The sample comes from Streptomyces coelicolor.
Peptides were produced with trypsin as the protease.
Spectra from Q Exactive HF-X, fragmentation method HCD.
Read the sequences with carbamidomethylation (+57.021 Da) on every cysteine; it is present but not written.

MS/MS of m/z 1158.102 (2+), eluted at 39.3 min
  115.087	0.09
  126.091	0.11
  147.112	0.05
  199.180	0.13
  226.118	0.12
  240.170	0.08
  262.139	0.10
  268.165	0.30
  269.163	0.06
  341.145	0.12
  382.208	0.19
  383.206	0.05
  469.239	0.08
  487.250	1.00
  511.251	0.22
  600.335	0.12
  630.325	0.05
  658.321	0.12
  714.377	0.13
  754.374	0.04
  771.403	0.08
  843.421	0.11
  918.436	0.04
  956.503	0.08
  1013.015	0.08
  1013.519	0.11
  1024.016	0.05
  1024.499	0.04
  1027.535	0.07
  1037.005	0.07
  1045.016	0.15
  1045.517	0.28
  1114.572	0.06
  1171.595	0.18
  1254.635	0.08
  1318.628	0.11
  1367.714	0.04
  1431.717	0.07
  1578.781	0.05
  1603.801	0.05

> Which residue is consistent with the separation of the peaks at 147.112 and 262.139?
Spacing 115.027 -> aspartate (D), residue mass 115.027.

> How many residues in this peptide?
Residues: 20.

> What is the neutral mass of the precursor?
The expression (m/z − 1.00728) × 2 evaluates to 2314.189 Da.

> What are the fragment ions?
immonium K(ac)-NH3 126.09 | y1 147.11 | a2 199.18 | int(PQ) 226.12 | int(PK[+42.0106]-CO) 240.17 | y2 262.14 | int(PK[+42.0106]) 268.17 | int(PQD) 341.15 | int(PK[+42.0106]N) 382.21 | y4-H2O 469.24 | y4 487.25 | int(PK[+42.0106]NE) 511.25 | y5 600.34 | int(PK[+42.0106]NEF) 658.32 | y6 714.38 | int(PK[+42.0106]NEFL) 771.40 | y7 843.42 | y8 956.50 | y18-CH4SO++ 1013.02 | y18-CH4SO++ M+1 1013.52 | y9 1027.54 | y18++ 1045.02 | y18++ M+1 1045.52 | y10 1114.57 | y11 1171.60 | y12-CH4SO 1254.64 | y12 1318.63 | y13-CH4SO 1367.71 | y13 1431.72 | y14 1578.78

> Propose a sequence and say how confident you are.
{"LIPK[+42.0106]NEFLM[+15.9949]GSALENLPQDK": "high"}

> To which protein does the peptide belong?
Probable adenylyltransferase/sulfurtransferase MoeZ (SCO5178, Q9FCL0), residues 325 to 344.

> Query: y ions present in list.
y1, y2, y4, y5, y6, y7, y8, y9, y10, y11, y12, y13, y14 and y18.

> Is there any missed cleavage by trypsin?
Missed cleavages: none.